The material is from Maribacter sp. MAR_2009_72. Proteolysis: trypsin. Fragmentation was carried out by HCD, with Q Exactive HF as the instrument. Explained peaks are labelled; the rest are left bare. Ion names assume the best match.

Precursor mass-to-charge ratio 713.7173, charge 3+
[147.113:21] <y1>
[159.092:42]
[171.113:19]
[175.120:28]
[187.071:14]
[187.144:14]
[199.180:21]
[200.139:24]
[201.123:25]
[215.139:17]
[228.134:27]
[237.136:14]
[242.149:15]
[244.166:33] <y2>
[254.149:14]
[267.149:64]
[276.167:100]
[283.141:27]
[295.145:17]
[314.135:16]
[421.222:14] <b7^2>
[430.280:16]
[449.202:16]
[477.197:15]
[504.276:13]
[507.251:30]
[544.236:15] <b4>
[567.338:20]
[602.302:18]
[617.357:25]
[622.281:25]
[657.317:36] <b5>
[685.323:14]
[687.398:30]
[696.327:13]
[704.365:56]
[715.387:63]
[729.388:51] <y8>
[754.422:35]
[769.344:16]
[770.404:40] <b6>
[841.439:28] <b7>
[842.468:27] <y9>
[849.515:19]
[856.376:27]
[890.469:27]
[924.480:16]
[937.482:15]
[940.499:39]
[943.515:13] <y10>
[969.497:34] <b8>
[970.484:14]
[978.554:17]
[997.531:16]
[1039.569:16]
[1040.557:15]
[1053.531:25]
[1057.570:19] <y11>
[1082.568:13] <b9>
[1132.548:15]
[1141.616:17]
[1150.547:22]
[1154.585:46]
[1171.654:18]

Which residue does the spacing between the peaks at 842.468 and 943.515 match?
The peaks are 101.047 apart, matching threonine (T) with residue mass 101.048.

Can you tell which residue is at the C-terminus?
Lysine, written K.

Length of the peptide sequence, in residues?
Peptide length = 20 residues.

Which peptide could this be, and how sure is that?
HFQMLLAQLNTIGNATAAPK, probability 99%

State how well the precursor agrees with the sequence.
Theory gives m/z 713.7175; the error is then -0.3 ppm.